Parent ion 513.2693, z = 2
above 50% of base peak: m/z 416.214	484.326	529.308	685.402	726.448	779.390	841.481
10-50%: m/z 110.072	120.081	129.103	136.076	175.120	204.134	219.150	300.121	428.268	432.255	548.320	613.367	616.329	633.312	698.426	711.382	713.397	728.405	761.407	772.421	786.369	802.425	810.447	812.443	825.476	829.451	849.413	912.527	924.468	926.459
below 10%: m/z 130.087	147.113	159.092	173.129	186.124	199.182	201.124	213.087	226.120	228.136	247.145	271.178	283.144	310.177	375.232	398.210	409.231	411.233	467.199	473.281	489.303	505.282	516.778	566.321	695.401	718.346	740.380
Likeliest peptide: VFYSLPDGK
Conf.: very high
PTMs: none
Elemental formula: C49H72N10O14
Mass error: +1.1 ppm
Explained intensity: 26%
Protein: Cytochrome c oxidase, putative (BN1205_039200, B6KPB2)
Protein positions: 235-243
Annotation: 147.113 y1 +K; 204.134 y2 +G; 416.214 y4 +PD; 616.329 y6 +SL; 779.390 y7 +Y; 926.459 y8 +F; 247.145 b2 +VF; 129.103 y1-H2O; 130.087 y1-NH3; 186.124 y2-H2O; 398.210 y4-H2O; 219.150 a2; 120.081 Imm-F; 136.076 Imm-Y

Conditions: The study covers Homo sapiens and Toxoplasma gondii RH. Conditions of this sample: strain: RH AP2XII-1 mAID / AP2XI-2 mAID; material: infected human foreskin fibroblast cells; genotype: AP2XII-1 and AP2XI-2 conditional double knockdown (auxin-inducible degron); treatment: indole-3-acetic acid (AP2 depletion); time: 48 h; medium: DMEM with 10% fetal bovine serum. Proteins were proteolysed with trypsin. The measurements were made on Q Exactive HF.